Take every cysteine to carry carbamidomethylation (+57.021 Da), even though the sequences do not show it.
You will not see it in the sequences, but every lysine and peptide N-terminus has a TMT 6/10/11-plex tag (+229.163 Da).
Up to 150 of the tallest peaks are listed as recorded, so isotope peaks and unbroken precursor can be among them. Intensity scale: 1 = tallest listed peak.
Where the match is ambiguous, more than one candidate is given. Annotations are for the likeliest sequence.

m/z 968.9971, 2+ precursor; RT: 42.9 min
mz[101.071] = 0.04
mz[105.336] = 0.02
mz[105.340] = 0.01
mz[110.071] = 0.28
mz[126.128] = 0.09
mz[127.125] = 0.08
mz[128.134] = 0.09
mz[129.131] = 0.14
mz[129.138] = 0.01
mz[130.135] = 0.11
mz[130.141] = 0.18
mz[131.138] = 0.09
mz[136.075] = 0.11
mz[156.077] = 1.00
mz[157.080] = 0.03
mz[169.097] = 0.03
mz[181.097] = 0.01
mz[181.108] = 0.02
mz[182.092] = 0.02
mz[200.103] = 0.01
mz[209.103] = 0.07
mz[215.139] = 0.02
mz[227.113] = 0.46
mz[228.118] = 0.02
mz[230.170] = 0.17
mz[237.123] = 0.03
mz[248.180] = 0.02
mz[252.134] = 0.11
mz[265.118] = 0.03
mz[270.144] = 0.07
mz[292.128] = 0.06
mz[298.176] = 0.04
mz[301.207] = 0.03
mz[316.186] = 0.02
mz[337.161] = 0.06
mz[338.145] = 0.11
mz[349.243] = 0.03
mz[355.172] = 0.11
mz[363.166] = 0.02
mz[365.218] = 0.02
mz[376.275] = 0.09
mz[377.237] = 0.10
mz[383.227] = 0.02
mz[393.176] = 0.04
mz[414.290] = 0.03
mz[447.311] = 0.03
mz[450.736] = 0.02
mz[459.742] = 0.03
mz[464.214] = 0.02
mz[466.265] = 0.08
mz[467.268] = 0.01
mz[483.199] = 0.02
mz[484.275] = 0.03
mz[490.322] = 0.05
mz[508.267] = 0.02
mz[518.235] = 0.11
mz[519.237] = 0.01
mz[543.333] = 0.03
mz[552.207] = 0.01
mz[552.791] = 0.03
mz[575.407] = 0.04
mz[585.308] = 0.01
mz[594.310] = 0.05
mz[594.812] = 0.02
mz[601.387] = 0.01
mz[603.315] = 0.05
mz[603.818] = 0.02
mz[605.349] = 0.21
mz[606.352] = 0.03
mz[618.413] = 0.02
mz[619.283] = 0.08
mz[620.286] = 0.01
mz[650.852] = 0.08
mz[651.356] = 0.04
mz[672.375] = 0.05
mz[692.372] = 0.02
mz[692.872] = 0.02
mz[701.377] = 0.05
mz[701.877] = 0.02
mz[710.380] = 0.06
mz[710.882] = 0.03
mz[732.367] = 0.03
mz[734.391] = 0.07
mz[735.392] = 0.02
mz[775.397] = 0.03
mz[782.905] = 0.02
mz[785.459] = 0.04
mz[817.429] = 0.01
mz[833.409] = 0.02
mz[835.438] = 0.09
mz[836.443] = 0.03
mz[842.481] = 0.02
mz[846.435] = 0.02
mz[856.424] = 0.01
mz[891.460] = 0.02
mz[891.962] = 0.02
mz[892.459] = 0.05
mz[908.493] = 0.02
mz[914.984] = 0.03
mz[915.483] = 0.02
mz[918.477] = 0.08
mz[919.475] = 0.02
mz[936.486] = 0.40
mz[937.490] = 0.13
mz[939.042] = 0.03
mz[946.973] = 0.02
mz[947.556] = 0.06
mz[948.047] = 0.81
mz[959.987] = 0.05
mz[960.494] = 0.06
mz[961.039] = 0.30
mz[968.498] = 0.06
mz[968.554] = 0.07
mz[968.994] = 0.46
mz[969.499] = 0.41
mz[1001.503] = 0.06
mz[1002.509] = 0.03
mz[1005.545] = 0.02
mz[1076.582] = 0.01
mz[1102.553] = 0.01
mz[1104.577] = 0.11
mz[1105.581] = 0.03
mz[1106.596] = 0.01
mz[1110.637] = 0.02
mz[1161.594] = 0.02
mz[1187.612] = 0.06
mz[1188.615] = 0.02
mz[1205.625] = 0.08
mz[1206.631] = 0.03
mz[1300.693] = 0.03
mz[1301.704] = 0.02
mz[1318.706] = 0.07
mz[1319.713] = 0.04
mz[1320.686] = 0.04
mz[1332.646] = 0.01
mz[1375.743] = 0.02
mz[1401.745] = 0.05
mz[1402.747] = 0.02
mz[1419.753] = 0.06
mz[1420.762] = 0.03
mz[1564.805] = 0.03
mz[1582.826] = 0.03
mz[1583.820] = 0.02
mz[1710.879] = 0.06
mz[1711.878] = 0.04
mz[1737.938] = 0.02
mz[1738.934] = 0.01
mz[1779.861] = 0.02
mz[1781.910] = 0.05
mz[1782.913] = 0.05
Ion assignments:
  156.077 y1 +H
  227.113 y2 +A
  355.172 y3 +Q
  518.235 y4 +Y
  619.283 y5 +T
  732.367 y6 +L
  833.409 y7 +T
  1001.503 y9 +PA
  1102.553 y10 +T
  1332.646 y12 +ET
  377.237 b1 +F
  490.322 b2 +L
  605.349 b3 +D
  734.391 b4 +E
  835.438 b5 +T
  936.486 b6 +T
  1104.577 b8 +PA
  1205.625 b9 +T
  1318.706 b10 +L
  1419.753 b11 +T
  1582.826 b12 +Y
  1710.879 b13 +Q
  1781.910 b14 +A
  209.103 y2-H2O
  337.161 y3-H2O
  338.145 y3-NH3
  817.429 b5-H2O
  918.477 b6-H2O
  1187.612 b9-H2O
  1300.693 b10-H2O
  1401.745 b11-H2O
  1564.805 b12-H2O
  349.243 a1
  908.493 a6
  1076.582 a8
  959.987 prec-H2O(2+)
  968.994 prec(2+)
  169.097 int PA
  200.103 int QA
  215.139 int TL
  237.123 int TY-CO
  252.134 int TPA-H2O
  265.118 int TY
  270.144 int TPA
  292.128 int YQ
  298.176 int TLT-H2O
  316.186 int TLT
  363.166 int YQA
  383.227 int PATL
  393.176 int TYQ
  464.214 int TYQA
  484.275 int PATLT
  101.071 imm Q
  110.071 imm H
  136.075 imm Y
  230.170 cleaved tag
  126.128 tag reporter
  127.125 tag reporter
  128.134 tag reporter
  129.131 tag reporter
  129.138 tag reporter
  130.135 tag reporter
  130.141 tag reporter
  131.138 tag reporter
  157.080 y1 isotope
  228.118 y2 isotope
  519.237 y4 isotope
  606.352 b3 isotope
  620.286 y5 isotope
  735.392 b4 isotope
  836.443 b5 isotope
  919.475 b6-H2O isotope
  937.490 b6 isotope
  960.494 prec-H2O(2+) isotope
  969.499 prec(2+) isotope
  1002.509 y9 isotope
  1105.581 b8 isotope
  1188.615 b9-H2O isotope
  1206.631 b9 isotope
  1301.704 b10-H2O isotope
  1319.713 b10 isotope
  1402.747 b11-H2O isotope
  1420.762 b11 isotope
  1583.820 b12 isotope
  1711.878 b13 isotope
  1782.913 b14 isotope
Peptide: FLDETTPATLTYQAH [very high]
Theoretical neutral mass: 1935.9781 Da
Mass error: +0.8 ppm
Bond coverage: 13 of 14
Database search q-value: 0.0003
Observed mass: 1935.980 Da
Order not shown by the fragments: P7-A8

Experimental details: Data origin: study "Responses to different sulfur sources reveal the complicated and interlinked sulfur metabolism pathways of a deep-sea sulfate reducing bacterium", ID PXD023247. The specimen is from Oceanidesulfovibrio marinus. Experimental condition: run type: fraction series; strain: CS1; material: cells. Proteins were subjected to digestion with trypsin. Note that the data were acquired on Q Exactive Plus with HCD fragmentation.